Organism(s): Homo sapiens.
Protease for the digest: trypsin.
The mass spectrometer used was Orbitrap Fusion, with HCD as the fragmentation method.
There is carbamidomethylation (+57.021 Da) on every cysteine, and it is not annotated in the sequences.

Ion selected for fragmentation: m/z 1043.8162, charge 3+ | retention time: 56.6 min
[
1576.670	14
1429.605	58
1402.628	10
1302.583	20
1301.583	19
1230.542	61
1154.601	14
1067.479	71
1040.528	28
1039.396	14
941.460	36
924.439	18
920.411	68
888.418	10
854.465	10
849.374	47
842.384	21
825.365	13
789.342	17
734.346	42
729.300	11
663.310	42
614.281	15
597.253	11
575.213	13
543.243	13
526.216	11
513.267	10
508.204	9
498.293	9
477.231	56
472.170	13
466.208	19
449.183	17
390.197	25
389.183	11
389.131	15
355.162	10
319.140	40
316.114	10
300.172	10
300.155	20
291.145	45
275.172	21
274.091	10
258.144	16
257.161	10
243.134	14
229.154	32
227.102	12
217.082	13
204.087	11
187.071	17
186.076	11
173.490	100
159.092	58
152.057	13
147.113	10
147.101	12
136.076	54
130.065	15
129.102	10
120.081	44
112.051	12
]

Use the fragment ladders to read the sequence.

The precursor at m/z 1043.8162 with charge 3+ has a neutral mass of 3128.427 Da.

The y series is read from the C-terminus and starts from water plus a proton (19.018):
y1 147.113: +128.095 = K
y2 275.172: +128.059 = Q
y3 390.197: +115.025 = D
y4 477.231: +87.034 = S
y5 663.310: +186.079 = W
y6 734.346: +71.036 = A
y7 849.374: +115.028 = D
y8 920.411: +71.037 = A
y9 1067.479: +147.068 = F
y10 1230.542: +163.063 = Y
y11 1301.583: +71.041 = A
y12 1402.628: +101.045 = T
Final y -> MH+: 1726.81 = a gap that this step does not resolve

The b series goes from the N-terminus, and its starting value is a proton (1.007):
b(n) 187.071: +186.064 = a gap that fits W, or A + D, or E + G (order open)
b(n) 300.155: +113.084 = L/I
b(n) 543.243: +243.088 = a gap that fits D + Q, or E + N, or G + W (order open)
b(n) 614.281: +71.038 = A
b(n) 729.300: +115.019 = D
b(n) 842.384: +113.084 = L/I
b(n) 941.460: +99.076 = V
b(n) 1040.528: +99.068 = V

From b 1040.528, y 1402.628 and the neutral mass: 687.29 = a gap that this step does not resolve

These singly charged ions give only part of the sequence: {186.064}L{243.088}ADLVV{687.29}TAYFADAWSDQK. L = Leu or Ile.

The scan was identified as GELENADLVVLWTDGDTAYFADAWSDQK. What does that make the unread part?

- GE: calculated 186.064, observed 186.064
- EN: calculated 243.086, observed 243.088
- LWTDGD: calculated 687.286, observed 687.29
Its calculated mass is 3128.425 Da, and the precursor gives 3128.427.

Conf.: high, 99%
Ions assigned: 120.081 is imm F, 129.102 is y_1-H2O, 136.076 is imm Y, 147.113 is y_1, 159.092 is imm W, 187.071 is b_2, 217.082 is int TD, 243.134 is int EL, 257.161 is y_2-H2O, 258.144 is y_2-NH3, 275.172 is y_2, 300.155 is b_3, 300.172 is int LW, 389.131 is int TDGD, 390.197 is y_3, 477.231 is y_4, 526.216 is b_5-NH3, 543.243 is b_5, 597.253 is b_6-NH3, 614.281 is b_6, 663.310 is y_5, 729.300 is b_7, 734.346 is y_6, 825.365 is b_8-NH3, 842.384 is b_8, 849.374 is y_7, 920.411 is y_8, 924.439 is b_9-NH3, 941.460 is b_9, 1040.528 is b_10, 1067.479 is y_9, 1230.542 is y_10, 1301.583 is y_11, 1302.583 is y_11 13C, 1402.628 is y_12